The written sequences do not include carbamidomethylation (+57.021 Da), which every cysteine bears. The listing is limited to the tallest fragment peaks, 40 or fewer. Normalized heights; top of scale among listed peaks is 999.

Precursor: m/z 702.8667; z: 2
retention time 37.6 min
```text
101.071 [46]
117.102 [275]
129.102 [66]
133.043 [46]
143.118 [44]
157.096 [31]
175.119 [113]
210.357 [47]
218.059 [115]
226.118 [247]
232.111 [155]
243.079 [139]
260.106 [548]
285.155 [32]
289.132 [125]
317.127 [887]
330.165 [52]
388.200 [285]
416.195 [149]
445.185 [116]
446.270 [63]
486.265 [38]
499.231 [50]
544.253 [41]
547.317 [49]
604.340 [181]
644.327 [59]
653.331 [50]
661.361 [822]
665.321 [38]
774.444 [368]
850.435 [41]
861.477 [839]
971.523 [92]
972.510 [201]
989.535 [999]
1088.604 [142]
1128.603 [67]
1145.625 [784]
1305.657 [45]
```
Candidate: VCGVQSLGGTGTLR
Reliability: 0.99
Formula: C57H101N19O20S
Calculated mass: 1403.7191 Da
Precursor error: -0.2 ppm
Matched intensity: 88%
Bonds covered: 11 of 13
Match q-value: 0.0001
Order taken from the database: G11-L13
Assignments:
```text
101.071 [46] (imm. Q)
117.102 [275] (none)
129.102 [66] (internal GV-28)
133.043 [46] (imm. C(cam))
143.118 [44] (none)
157.096 [31] (internal GV)
175.119 [113] (y1)
210.357 [47] (none)
218.059 [115] (internal CG)
226.118 [247] (none)
232.111 [155] (a2)
243.079 [139] (none)
260.106 [548] (b2)
285.155 [32] (internal GVQ)
289.132 [125] (a3)
317.127 [887] (b3)
330.165 [52] (none)
388.200 [285] (a4)
416.195 [149] (b4)
445.185 [116] (internal CGVQ)
446.270 [63] (y4)
486.265 [38] (y10-18(2+))
499.231 [50] (none)
544.253 [41] (b5)
547.317 [49] (y5)
604.340 [181] (y6)
644.327 [59] (none)
653.331 [50] (y13(2+))
661.361 [822] (y7)
665.321 [38] (none)
774.444 [368] (y8)
850.435 [41] (none)
861.477 [839] (y9)
971.523 [92] (y10-18)
972.510 [201] (y10-17)
989.535 [999] (y10)
1088.604 [142] (y11)
1128.603 [67] (y12-17)
1145.625 [784] (y12)
1305.657 [45] (y13)
```

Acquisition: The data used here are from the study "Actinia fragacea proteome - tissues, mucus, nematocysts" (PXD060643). The analysed material came from Actinia fragacea. Sample conditions: material: nematocysts; extract: SDT buffer protein extract, trypsin digest. The proteins were cleaved with trypsin. Instrument: Q Exactive HF.